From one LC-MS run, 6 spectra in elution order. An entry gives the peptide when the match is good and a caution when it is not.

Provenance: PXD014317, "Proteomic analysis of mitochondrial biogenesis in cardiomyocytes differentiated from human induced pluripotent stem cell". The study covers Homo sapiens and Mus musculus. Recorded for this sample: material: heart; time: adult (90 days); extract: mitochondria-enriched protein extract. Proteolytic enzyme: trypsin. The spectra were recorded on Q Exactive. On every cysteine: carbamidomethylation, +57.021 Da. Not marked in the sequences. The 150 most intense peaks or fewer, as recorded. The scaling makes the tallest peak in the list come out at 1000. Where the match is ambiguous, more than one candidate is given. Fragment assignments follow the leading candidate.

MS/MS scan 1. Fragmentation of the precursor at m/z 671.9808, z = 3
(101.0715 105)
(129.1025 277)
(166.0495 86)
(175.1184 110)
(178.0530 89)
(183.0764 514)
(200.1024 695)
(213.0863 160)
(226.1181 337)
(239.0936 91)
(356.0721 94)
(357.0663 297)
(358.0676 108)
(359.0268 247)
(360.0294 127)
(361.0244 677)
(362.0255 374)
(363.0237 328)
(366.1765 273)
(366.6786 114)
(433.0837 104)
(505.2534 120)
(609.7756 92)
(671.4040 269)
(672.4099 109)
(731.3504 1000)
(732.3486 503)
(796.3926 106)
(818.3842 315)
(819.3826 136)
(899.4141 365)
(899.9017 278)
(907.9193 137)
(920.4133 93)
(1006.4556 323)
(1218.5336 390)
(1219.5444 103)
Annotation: 175.1184 [y1+ +R], 505.2534 [y4+ +QMA], 731.3504 [y6+ +PE], 366.1765 [y6++], 818.3842 [y7+ +S], 1006.4556 [y9+ +ST], 1218.5336 [y11+ +PD], 609.7756 [y11++], 907.9193 [y16++], 200.1024 [b2+ +AQ], 796.3926 [b7+], 920.4133 [b17++], 899.4141 [y16-NH3++], 183.0764 [b2-NH3+], 213.0863 [int. PD], 226.1181 [int. PQ], 101.0715 [imm. Q], 366.6786 [y6++ M+1], 732.3486 [y6+ M+1], 819.3826 [y7+ M+1], 1219.5444 [y11+ M+1]
Plausible peptides: {"AQQDKPQPDSTSPEQMAR": "90%"}

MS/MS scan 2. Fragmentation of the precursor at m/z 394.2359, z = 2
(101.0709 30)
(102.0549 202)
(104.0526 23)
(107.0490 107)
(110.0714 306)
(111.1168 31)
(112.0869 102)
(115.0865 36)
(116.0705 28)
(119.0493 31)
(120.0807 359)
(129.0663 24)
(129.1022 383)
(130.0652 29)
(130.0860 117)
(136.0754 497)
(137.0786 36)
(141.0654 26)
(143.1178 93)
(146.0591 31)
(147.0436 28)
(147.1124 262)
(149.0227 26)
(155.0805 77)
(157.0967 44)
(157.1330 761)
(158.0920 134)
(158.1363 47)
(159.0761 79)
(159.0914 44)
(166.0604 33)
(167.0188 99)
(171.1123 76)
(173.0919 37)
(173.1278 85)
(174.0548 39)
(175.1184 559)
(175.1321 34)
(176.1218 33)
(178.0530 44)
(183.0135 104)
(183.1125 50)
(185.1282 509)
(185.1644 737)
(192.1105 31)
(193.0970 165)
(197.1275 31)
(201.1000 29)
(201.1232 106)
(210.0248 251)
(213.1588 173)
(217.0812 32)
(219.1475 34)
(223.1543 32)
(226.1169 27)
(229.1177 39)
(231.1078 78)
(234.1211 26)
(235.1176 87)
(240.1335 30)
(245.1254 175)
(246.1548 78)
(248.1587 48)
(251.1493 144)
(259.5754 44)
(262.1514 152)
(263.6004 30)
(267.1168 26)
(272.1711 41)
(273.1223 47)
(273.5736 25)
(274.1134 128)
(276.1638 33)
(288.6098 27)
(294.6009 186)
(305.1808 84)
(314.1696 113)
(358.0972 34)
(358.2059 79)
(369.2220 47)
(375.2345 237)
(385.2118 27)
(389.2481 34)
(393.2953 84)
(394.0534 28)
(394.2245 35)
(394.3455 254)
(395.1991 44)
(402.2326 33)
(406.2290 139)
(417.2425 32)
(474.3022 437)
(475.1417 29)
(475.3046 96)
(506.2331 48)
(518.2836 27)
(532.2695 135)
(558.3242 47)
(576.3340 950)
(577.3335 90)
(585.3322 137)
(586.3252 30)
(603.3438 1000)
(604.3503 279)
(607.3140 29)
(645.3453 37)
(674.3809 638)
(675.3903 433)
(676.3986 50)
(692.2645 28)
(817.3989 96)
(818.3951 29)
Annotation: 175.1184 [y1+ +R], 262.1514 [y2+ +S], 375.2345 [y3+ +L], 474.3022 [y4+ +V], 603.3438 [y5+ +E], 674.3809 [y6+ +A], 185.1282 [b2+ +LA], 314.1696 [b3+ +E], 158.0920 [y1-NH3+], 245.1254 [y2-NH3+], 358.2059 [y3-NH3+], 585.3322 [y5-H2O+], 157.1330 [a2+], 102.0549 [imm. E], 112.0869 [imm. R-NH3], 158.1363 [a2+ M+1], 176.1218 [y1+ M+1], 475.3046 [y4+ M+1], 604.3503 [y5+ M+1], 675.3903 [y6+ M+1], 676.3986 [y6+ M+2]
Plausible peptides: {"LAEVLSR": "99%"}

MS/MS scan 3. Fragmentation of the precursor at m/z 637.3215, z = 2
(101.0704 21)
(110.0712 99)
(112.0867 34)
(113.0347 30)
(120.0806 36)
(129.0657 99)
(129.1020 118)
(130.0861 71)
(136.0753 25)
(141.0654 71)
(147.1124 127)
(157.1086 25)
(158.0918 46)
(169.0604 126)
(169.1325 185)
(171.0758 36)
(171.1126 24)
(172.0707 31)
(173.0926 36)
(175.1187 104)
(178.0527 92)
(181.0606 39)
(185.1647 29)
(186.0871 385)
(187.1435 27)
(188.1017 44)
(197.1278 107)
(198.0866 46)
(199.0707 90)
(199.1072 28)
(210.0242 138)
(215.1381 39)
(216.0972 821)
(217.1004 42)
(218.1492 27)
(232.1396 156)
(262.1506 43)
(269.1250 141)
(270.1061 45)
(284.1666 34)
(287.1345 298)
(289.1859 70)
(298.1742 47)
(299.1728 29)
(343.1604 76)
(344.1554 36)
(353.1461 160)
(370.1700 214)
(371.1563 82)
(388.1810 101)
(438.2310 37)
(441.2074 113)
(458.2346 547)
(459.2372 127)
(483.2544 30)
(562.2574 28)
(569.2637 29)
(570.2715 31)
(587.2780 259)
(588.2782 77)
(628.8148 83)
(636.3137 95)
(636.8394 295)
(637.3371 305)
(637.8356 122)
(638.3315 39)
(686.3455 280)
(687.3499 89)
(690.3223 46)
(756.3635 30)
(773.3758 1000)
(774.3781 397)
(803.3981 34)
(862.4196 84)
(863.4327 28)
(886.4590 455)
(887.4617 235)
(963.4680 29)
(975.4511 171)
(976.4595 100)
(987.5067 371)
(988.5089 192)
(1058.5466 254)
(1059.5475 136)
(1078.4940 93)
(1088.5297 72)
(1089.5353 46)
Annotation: 175.1187 [y1+ +R], 232.1396 [y2+ +G], 458.2346 [y4+ +PE], 587.2780 [y5+ +E], 686.3455 [y6+ +V], 773.3758 [y7+ +S], 886.4590 [y8+ +L], 987.5067 [y9+ +T], 1058.5466 [y10+ +A], 216.0972 [b2+ +TN], 287.1345 [b3+ +A], 388.1810 [b4+ +T], 157.1086 [y1-H2O+], 158.0918 [y1-NH3+], 344.1554 [y3-NH3+], 441.2074 [y4-NH3+], 569.2637 [y5-H2O+], 198.0866 [b2-H2O+], 199.0707 [b2-NH3+], 269.1250 [b3-H2O+], 270.1061 [b3-NH3+], 370.1700 [b4-H2O+], 371.1563 [b4-NH3+], 483.2544 [b5-H2O+], 188.1017 [a2+], 173.0926 [int. AT], 186.0871 [int. NA], 187.1435 [int. TL-CO], 197.1278 [int. TL-H2O], 215.1381 [int. TL], 112.0867 [imm. R-NH3], 217.1004 [b2+ M+1], 459.2372 [y4+ M+1], 588.2782 [y5+ M+1], 687.3499 [y6+ M+1], 774.3781 [y7+ M+1], 887.4617 [y8+ M+1], 988.5089 [y9+ M+1], 1059.5475 [y10+ M+1]
Plausible peptides: {"TNATLSVEPEGR": "99%"}

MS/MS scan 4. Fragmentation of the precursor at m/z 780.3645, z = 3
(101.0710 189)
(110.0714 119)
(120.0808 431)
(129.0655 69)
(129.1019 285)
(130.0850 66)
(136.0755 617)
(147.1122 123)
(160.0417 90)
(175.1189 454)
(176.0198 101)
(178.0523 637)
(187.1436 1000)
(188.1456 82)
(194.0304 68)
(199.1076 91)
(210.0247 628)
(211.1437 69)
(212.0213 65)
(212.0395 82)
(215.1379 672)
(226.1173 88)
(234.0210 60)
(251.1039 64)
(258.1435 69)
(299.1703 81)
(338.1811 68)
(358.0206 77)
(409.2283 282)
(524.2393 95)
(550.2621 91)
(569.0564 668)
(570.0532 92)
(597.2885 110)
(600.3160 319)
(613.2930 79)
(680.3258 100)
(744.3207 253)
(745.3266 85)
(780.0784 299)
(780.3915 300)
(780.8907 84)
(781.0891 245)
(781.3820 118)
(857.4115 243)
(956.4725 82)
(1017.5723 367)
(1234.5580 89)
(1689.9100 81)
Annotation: 175.1189 [y1+ +R], 409.2283 [y3+ +PH], 597.2885 [y5+ +GM], 744.3207 [y6+ +M[Oxidation]], 857.4115 [y7+ +I], 956.4725 [y8+ +V], 1234.5580 [y10+ +DY], 215.1379 [b2+ +TI], 680.3258 [y6-CH4SO+], 187.1436 [a2+], 110.0714 [imm. H], 136.0755 [imm. Y], 188.1456 [a2+ M+1], 745.3266 [y6+ M+1]
Plausible peptides: {"TIIDM[Oxidation]SSANGVDYVIM[Oxidation]GMPHR": "75%", "TIIDM[Oxidation]SSANGVDYVIMGM[Oxidation]PHR": "10%"}
The fragments leave the site open.

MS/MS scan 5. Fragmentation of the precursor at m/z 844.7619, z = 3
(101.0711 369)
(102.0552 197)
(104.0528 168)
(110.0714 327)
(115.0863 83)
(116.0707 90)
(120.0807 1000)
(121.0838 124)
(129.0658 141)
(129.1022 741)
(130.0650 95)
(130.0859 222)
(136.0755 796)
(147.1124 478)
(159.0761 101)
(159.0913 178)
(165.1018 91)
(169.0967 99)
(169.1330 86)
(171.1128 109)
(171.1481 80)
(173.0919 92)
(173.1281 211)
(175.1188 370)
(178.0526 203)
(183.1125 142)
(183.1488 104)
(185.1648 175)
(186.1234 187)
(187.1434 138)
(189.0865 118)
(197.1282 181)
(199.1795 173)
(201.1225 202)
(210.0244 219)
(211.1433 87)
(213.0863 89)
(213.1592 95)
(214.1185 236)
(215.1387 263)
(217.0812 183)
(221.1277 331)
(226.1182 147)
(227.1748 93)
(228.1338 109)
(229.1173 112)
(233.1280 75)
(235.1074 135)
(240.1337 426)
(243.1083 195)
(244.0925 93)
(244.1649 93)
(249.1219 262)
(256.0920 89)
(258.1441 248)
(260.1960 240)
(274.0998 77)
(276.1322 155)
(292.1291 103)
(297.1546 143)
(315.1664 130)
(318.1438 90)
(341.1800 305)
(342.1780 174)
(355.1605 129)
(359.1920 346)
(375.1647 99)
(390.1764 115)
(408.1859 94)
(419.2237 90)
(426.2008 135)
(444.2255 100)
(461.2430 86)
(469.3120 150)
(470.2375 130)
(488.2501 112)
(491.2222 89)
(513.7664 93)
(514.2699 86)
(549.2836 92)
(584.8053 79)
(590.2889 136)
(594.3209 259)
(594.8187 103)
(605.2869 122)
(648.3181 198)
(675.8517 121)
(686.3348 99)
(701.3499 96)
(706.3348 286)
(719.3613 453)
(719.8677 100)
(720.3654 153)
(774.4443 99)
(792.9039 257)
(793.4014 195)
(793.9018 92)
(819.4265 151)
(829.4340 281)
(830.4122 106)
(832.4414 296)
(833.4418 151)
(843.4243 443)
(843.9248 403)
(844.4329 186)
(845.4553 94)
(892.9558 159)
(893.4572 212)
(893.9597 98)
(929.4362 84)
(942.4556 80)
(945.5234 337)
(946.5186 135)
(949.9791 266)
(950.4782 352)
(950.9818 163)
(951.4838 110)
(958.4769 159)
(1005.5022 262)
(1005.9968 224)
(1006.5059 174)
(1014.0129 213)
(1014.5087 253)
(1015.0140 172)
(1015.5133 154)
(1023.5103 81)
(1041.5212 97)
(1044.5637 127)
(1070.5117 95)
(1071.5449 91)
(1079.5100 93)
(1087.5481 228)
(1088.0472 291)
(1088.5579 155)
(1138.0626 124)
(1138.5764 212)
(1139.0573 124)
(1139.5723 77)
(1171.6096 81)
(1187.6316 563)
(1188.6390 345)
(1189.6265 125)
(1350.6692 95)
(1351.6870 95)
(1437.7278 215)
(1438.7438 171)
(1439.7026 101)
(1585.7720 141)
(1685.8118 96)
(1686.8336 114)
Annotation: 147.1124 [y1+ +K], 260.1960 [y2+ +L], 774.4443 [y7+], 1187.6316 [y10+ +PCR], 594.3209 [y10++], 675.8517 [y11++ +Y], 1437.7278 [y12+ +S], 719.3613 [y12++], 792.9039 [y13++ +F], 892.9558 [y15++ +VT], 949.9791 [y16++ +N], 1014.0129 [y17++ +Q], 1087.5481 [y18++ +F], 1138.0626 [y19++ +T], 258.1441 [b3+ +GSI], 359.1920 [b4+ +T], 129.1022 [y1-H2O+], 130.0859 [y1-NH3+], 1005.5022 [y17-NH3++], 240.1337 [b3-H2O+], 341.1800 [b4-H2O+], 488.2501 [b5-H2O+], 297.1546 [int. NVT-H2O], 315.1664 [int. NVT], 342.1780 [int. QNV], 390.1764 [int. FQN], 491.2222 [int. TFQN], 101.0711 [imm. Q], 120.0807 [imm. F], 136.0755 [imm. Y], 121.0838 [imm. F M+1], 594.8187 [y10++ M+1], 719.8677 [y12++ M+1], 720.3654 [y12++ M+2], 793.4014 [y13++ M+1], 793.9018 [y13++ M+2], 893.4572 [y15++ M+1], 893.9597 [y15++ M+2], 950.4782 [y16++ M+1], 950.9818 [y16++ M+2], 951.4838 [y16++ M+3], 1005.9968 [y17-NH3++ M+1], 1006.5059 [y17-NH3++ M+2], 1014.5087 [y17++ M+1], 1015.0140 [y17++ M+2], 1015.5133 [y17++ M+3], 1088.0472 [y18++ M+1], 1088.5579 [y18++ M+2], 1188.6390 [y10+ M+1]
Plausible peptides: {"GSITFQNVTFSYPCRPGFNVLK": "99%"}

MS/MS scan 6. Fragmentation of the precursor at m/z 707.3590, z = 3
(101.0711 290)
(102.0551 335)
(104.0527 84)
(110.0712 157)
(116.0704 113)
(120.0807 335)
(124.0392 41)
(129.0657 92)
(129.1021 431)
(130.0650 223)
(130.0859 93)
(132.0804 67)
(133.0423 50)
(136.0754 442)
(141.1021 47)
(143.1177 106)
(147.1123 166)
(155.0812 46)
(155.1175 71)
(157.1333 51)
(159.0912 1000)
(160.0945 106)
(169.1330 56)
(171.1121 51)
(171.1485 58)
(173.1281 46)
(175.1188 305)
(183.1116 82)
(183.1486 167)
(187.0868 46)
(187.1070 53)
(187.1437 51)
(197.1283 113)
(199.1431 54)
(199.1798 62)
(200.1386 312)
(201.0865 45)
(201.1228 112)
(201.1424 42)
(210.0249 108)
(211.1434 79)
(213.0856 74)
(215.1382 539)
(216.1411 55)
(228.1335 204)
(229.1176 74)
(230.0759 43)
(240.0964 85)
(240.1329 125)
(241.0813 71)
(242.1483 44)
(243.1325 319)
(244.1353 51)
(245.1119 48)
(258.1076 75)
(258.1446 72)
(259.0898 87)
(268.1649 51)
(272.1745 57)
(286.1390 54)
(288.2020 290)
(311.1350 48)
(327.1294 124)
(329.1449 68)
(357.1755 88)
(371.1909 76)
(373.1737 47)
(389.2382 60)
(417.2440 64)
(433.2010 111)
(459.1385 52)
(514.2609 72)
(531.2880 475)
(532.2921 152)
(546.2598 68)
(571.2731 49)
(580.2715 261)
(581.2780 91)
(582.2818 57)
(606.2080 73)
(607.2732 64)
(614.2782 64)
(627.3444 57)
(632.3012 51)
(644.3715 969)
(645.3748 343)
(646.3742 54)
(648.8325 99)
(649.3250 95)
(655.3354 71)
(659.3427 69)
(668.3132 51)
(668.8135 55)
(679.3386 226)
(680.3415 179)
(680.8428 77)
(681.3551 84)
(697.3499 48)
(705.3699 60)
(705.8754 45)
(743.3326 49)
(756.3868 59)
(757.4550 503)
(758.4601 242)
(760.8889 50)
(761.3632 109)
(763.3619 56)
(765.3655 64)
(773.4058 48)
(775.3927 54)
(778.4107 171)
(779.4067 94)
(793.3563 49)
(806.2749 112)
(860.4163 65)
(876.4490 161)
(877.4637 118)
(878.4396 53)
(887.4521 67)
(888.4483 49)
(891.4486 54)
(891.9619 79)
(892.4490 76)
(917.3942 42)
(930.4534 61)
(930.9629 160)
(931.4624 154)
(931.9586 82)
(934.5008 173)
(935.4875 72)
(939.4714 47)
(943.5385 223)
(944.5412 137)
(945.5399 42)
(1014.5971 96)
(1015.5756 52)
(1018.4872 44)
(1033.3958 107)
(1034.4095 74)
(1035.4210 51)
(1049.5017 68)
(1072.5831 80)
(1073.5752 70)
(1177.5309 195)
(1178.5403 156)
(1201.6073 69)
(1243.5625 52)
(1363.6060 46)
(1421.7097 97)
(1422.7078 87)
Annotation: 175.1188 [y1+ +R], 288.2020 [y2+ +I], 417.2440 [y3+ +E], 531.2880 [y4+ +N], 644.3715 [y5+ +L], 757.4550 [y6+ +L], 943.5385 [y7+ +W], 1072.5831 [y8+ +E], 1201.6073 [y9+ +E], 1421.7097 [y11+ +GY], 775.3927 [y12++ +K], 939.4714 [y15++ +QAE], 243.1325 [b2+ +LE], 371.1909 [b3+ +Q], 571.2731 [b5+ +AE], 756.3868 [b7+ +KG], 1177.5309 [b10+ +YEE], 1363.6060 [b11+ +W], 514.2609 [y4-NH3+], 627.3444 [y5-NH3+], 930.9629 [y15-NH3++], 681.3551 [b6-H2O+], 580.2715 [b10-H2O++], 215.1382 [a2+], 200.1386 [int. LN-CO], 201.0865 [int. AE], 228.1335 [int. LN], 240.0964 [int. EQ-H2O], 240.1329 [int. EK-H2O], 241.0813 [int. EE-H2O], 258.1076 [int. EQ], 258.1446 [int. EK], 259.0898 [int. EE], 311.1350 [int. EQA-H2O], 329.1449 [int. EQA], 357.1755 [int. LNE], 101.0711 [imm. Q], 102.0551 [imm. E], 136.0754 [imm. Y], 159.0912 [imm. W], 160.0945 [imm. W M+1], 201.1424 [int. LN-CO M+1], 216.1411 [a2+ M+1], 244.1353 [b2+ M+1], 532.2921 [y4+ M+1], 645.3748 [y5+ M+1], 646.3742 [y5+ M+2], 758.4601 [y6+ M+1], 931.4624 [y15-NH3++ M+1], 931.9586 [y15-NH3++ M+2], 944.5412 [y7+ M+1], 945.5399 [y7+ M+2], 1178.5403 [b10+ M+1], 1422.7078 [y11+ M+1]
Plausible peptides: {"LEQAEKGYEEWLLNEIR": "99%"}